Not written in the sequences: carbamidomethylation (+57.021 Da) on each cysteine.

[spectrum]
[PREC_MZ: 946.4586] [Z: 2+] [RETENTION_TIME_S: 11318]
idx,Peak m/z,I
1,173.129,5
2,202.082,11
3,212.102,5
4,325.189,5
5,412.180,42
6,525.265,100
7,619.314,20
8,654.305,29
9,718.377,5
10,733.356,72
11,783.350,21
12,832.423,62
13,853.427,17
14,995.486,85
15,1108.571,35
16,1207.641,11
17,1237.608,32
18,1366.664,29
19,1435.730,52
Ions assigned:
619.314 → y6
733.356 → y7
832.423 → y8
995.486 → y9
1108.571 → y10
1237.608 → y11
1366.664 → y12
Peptide: [Gln->pyro-Glu]-QVSDLEELYVNGSQTAR (confidence 90%)
Mass error: +3.5 ppm | Explained intensity: 53% | Bond coverage: 7 of 16 | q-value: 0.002 | Neutral mass: 1890.903 Da

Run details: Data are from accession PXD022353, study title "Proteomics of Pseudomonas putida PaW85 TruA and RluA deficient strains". Sample source (organism): Pseudomonas putida KT2440. Sample details: strain: PaW85 (KT2440 isogenic); material: whole cells; genotype: rluA deletion; medium: M9 glucose + casamino acids; time: mid-log phase. Proteolysis was carried out with trypsin. The measurements were made on LTQ Orbitrap XL.